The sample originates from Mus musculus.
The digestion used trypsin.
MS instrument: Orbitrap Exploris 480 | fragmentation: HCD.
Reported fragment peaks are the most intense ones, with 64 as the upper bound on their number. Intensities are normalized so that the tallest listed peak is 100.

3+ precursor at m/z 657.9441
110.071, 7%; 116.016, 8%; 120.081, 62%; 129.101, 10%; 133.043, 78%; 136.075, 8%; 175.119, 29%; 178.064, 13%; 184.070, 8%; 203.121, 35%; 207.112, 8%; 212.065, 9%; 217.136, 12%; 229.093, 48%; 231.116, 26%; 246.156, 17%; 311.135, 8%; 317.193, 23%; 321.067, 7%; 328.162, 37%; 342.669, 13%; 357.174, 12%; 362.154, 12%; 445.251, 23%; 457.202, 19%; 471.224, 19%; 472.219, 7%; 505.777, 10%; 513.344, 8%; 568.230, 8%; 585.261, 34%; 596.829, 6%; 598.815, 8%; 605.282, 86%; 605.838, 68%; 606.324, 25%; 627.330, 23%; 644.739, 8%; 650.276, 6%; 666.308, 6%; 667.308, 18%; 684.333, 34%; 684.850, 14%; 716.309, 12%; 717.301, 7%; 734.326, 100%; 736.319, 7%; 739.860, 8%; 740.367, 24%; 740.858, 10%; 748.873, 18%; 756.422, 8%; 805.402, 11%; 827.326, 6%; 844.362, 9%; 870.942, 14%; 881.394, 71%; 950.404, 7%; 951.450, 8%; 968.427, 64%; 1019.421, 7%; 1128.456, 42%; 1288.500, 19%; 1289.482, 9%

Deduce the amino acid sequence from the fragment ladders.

From precursor m/z 657.9441 and charge 3+, the neutral mass comes to 1970.810 Da.

y series, C-terminal end first, starting from the mass of water plus a proton (19.018):
y1 175.119: +156.101 = R
y2 246.156: +71.037 = A
y3 317.193: +71.037 = A
y4 445.251: +128.058 = Q
y5 605.282: +160.031 = C(+57.02)
y6 734.326: +129.044 = E
y7 881.394: +147.068 = F
y8 968.427: +87.033 = S
y9 1128.456: +160.029 = C(+57.02)
Remaining mass between the last y ion and MH+: 843.36 = an unassigned stretch

Series: b; read from: N-terminus; start: a proton (1.007):
b2 229.093: +228.086 = a mass that would fit M + P, or N + N
b3 328.162: +99.069 = V
b4 457.202: +129.040 = E
b5 585.261: +128.059 = Q
b6 684.333: +99.072 = V
b7 844.362: +160.029 = C(+57.02)

These steps get as far as <228.086>VEQVC(+57.02)C(+57.02)SFEC(+57.02)QAAR, leaving the gaps open.

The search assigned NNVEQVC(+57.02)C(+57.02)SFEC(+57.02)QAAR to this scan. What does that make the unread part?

228.086 = NN (calculated 228.086)
Total: 1970.803 Da calculated, 1970.810 Da from the precursor.

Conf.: 0.99
What each peak is:
* 175.12 = y1 +R
* 246.16 = y2 +A
* 317.19 = y3 +A
* 445.25 = y4 +Q
* 605.28 = y5 +C(+57.02)
* 734.33 = y6 +E
* 881.39 = y7 +F
* 968.43 = y8 +S
* 1128.46 = y9 +C(+57.02)
* 229.09 = b2 +NN
* 328.16 = b3 +V
* 457.20 = b4 +E
* 585.26 = b5 +Q
* 684.33 = b6 +V
* 844.36 = b7 +C(+57.02)
* 716.31 = y6-18
* 717.30 = y6-17
* 212.07 = b2-17
* 311.14 = b3-17
* 667.31 = b6-17
* 321.07 = C(+57.02)C(+57.02) internal
* 357.17 = VEQ internal
* 120.08 = F immonium
* 133.04 = C(cam) immonium